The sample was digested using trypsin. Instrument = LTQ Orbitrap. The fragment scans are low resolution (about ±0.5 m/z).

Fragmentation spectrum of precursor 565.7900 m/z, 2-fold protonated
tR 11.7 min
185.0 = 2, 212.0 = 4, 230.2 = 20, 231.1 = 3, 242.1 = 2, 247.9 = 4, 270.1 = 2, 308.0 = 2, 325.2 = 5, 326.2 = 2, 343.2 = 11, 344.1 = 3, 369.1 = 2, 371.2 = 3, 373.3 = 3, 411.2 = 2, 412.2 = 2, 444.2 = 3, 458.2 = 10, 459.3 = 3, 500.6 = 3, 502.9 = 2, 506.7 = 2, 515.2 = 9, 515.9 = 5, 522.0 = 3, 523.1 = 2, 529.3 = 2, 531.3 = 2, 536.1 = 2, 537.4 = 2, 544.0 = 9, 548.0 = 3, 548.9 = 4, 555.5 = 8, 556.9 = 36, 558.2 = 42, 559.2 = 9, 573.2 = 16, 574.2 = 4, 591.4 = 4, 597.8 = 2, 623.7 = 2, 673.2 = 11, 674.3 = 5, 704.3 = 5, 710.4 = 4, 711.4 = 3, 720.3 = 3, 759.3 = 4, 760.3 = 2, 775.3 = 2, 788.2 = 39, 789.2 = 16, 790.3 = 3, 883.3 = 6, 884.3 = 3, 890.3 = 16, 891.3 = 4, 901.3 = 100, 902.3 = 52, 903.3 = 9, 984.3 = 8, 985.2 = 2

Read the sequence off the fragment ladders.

In neutral form, the 2+ precursor at m/z 565.7900 has a mass of 1129.565 Da.

The y-ion series, read from the C-terminus, with a start of 19.018 (water plus a proton):
y2 247.9: +228.9 = a gap that fits D + N, or K/Q + T (order open)
y3 411.2: +163.3 = Y
y4 558.2: +147.0 = F
y5 673.2: +115.0 = D
y6 788.2: +115.0 = D
y7 901.3: +113.1 = L/I
Going from the last y ion to the whole peptide (MH+): 229.3 = a gap that fits D + N, or K/Q + T (order open)

The b series goes from the N-terminus, and its starting value is a proton (1.007):
b2 230.2: +229.2 = a gap that fits D + N, or K/Q + T (order open)
b3 343.2: +113.0 = L/I
b4 458.2: +115.0 = D
b5 573.2: +115.0 = D
b6 720.3: +147.1 = F
b8 984.3: +264.0 = a gap that fits T + Y (order open)
Interval from the last b ion to the full peptide (MH+ less H2O): 128.3 = K/Q

Across the two ladders, b 984.3 to the complement of y 247.9: 100.6 = T

Reading, N- to C-terminus: <229.2>LDDFYT(K/Q) (unresolved stretches are given as masses). L = Leu or Ile.

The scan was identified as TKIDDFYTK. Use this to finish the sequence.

Gap 229.2 -> TK (229.143)
Whole peptide: calculated 1129.566 Da, measured 1129.565.

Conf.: 99%
Matched peaks:
m/z 212.0: b2-H2O
m/z 230.2: b2
m/z 247.9: y2
m/z 325.2: b3-H2O
m/z 343.2: b3
m/z 411.2: y3
m/z 458.2: b4
m/z 459.3: b4 iso1
m/z 515.2: y8²⁺
m/z 556.9: parent-H2O²⁺
m/z 558.2: y4
m/z 559.2: y4 iso1
m/z 573.2: b5
m/z 574.2: b5 iso1
m/z 673.2: y5
m/z 674.3: y5 iso1
m/z 720.3: b6
m/z 788.2: y6
m/z 789.2: y6 iso1
m/z 901.3: y7
m/z 902.3: y7 iso1
m/z 984.3: b8
m/z 985.2: b8 iso1